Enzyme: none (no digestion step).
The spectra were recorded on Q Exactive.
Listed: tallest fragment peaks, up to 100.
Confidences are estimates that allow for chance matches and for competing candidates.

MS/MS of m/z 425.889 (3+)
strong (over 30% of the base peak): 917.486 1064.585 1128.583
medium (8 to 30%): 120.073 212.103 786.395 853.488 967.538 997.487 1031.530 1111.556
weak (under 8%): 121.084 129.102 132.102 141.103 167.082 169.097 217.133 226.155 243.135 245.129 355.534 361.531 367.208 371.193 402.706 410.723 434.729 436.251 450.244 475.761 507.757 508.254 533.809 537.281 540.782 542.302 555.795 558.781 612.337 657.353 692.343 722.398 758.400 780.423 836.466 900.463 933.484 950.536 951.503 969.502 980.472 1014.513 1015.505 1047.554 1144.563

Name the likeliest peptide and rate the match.
FPNPKRM[+15.9949]QEL (99%)

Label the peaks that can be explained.
ion	m/z
y1	132.102
PN internal	212.103
a2	217.133
PK internal	226.155
y2-H2O	243.135
b2	245.129
y3-H2O	371.193
y6++	410.723
y7-H2O++	450.244
y8-NH3++	507.757
b8++	508.254
y9-H2O++	555.795
PKRM[+15.9949]Q internal	657.353
y5	692.343
b6-H2O	722.398
PKRM[+15.9949]QE internal	786.395
y7-CH4SO	853.488
y7-NH3	900.463
y7	917.486
y8-CH4SO	967.538
b8-H2O	997.487
y8-NH3	1014.513
b8	1015.505
y8	1031.530
y9-CH4SO	1064.585
y9-NH3	1111.556
y9	1128.583
b9	1144.563

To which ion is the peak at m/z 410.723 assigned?
m/z: 410.723 | Ion: y6++ | Description: the last 6 residues (KRMQEL), charge 2+